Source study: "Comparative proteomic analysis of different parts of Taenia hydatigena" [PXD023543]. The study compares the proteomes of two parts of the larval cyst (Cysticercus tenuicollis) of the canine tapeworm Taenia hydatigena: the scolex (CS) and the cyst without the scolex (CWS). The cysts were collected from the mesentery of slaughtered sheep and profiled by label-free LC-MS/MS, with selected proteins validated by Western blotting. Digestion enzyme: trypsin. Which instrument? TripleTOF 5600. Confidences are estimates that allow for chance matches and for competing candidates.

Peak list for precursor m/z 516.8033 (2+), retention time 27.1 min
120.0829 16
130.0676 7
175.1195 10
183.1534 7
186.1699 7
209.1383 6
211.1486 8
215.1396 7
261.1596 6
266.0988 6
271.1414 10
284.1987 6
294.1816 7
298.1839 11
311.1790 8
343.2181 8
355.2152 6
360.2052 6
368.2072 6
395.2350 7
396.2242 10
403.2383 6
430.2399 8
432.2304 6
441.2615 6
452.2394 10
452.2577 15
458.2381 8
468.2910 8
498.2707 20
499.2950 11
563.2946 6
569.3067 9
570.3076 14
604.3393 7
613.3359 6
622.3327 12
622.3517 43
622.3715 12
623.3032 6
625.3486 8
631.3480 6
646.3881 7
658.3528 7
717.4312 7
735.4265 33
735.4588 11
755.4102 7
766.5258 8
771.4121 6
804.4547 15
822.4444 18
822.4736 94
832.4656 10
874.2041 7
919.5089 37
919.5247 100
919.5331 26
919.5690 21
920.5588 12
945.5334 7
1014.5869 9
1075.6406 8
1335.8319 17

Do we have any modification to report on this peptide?
Negative.

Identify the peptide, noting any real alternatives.
IPSIGLGTFK
Confidence: 0.90
Next best: none close

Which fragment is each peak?
ion	m/z
y9	919.5247
y8	822.4736
y6	622.3517
y7	735.4265
imm F	120.0829
y8-H2O	804.4547
y4	452.2577
b5	468.2910
y7-H2O	717.4312
y6-H2O	604.3393
y3	395.2350
y2	294.1816
internal IGL	284.1987

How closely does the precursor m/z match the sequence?
The calculated m/z equals 516.8080; accordingly, the error equals -9.2 ppm.

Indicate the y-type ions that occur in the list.
y2, y3, y4, y6, y7, y8 and y9.

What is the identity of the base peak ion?
The signal at m/z 919.5247 corresponds to y9, namely the last 9 residues (PSIGLGTFK), charge 1+.

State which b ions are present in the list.
b5.